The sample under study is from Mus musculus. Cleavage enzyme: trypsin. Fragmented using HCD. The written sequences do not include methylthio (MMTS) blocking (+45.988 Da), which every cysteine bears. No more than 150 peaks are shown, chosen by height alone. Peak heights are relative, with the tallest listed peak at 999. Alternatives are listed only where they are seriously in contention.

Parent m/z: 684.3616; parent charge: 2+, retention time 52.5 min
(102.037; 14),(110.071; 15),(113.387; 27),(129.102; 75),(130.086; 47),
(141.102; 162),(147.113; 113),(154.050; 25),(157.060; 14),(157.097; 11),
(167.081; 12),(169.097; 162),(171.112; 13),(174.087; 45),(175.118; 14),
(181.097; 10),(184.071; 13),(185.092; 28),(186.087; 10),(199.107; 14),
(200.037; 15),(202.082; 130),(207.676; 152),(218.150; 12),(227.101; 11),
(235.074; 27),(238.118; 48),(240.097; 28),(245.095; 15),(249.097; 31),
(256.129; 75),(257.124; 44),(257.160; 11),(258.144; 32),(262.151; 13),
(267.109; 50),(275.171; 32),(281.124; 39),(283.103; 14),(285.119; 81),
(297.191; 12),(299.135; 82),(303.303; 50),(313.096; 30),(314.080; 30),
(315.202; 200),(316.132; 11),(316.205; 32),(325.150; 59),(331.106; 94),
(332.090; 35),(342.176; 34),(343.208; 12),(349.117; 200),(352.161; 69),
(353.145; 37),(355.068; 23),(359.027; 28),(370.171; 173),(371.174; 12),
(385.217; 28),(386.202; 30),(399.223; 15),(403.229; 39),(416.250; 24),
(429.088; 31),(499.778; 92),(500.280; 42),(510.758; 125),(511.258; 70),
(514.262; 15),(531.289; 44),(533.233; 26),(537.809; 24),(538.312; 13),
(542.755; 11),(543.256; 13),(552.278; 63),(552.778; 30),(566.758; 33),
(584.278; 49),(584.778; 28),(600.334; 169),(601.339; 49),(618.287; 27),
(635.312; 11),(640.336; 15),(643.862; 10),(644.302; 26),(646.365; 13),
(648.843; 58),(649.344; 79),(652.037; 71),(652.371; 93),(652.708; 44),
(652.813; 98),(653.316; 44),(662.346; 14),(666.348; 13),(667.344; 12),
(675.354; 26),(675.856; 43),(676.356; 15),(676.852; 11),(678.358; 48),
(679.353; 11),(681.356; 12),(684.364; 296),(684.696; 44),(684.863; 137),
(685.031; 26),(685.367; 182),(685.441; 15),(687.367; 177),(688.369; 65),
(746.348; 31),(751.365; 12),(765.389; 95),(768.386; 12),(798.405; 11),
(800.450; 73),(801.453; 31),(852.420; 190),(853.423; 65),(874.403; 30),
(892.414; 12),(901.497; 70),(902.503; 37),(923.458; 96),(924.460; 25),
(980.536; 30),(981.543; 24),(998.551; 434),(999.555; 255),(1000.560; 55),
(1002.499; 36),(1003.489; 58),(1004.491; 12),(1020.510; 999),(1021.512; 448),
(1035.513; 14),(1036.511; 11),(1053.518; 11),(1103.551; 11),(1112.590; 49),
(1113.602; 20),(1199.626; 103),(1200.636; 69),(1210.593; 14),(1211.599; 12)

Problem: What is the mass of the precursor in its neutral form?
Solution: Take the m/z, subtract 1.00728, multiply what remains by 2, and you get 1366.709 Da.

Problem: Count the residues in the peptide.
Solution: 14 residues in total.

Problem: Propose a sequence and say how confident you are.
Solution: APSNPTLSPSTPAK
Estimated probability: 0.99

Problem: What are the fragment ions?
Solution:
y10 998.551
precursor^2 684.364
y10 isotope 999.555
y3 315.202
precursor^2 2nd isotope 685.367
y7 687.367
b4 370.171
y6 600.334
b2 169.097
a2 141.102
precursor^2 isotope 684.863
y1 147.113
y12 1199.626
y10^2 499.778
internal-PSN 299.135
y13^2 isotope 649.344
y1-H2O 129.102
b3 256.129
y8 800.450
y9 901.497
y12 isotope 1200.636
b4-H2O 352.161
y7 isotope 688.369
y13^2 648.843
y10 2nd isotope 1000.560
y6 isotope 601.339
y11 1112.590
b3-H2O 238.118
y1-NH3 130.086
precursor-H2O^2 isotope 675.856
y10^2 isotope 500.280
internal-PSN-H2O 281.124
b4-NH3 353.145
y9 isotope 902.503
a4 342.176
y3 isotope 316.205
y8 isotope 801.453
y10-H2O 980.536
precursor-H2O^2 675.354
y4 416.250
y10-H2O isotope 981.543
y11 isotope 1113.602
precursor-H2O^2 2nd isotope 676.356
y4-NH3 399.223
b11-H2O 1035.513
y2 218.150
b4 isotope 371.174
b8-NH3 751.365
b8 768.386
y3-H2O 297.191
b7 681.356
b11-H2O isotope 1036.511
b11 1053.518
precursor-H2O^2 3rd isotope 676.852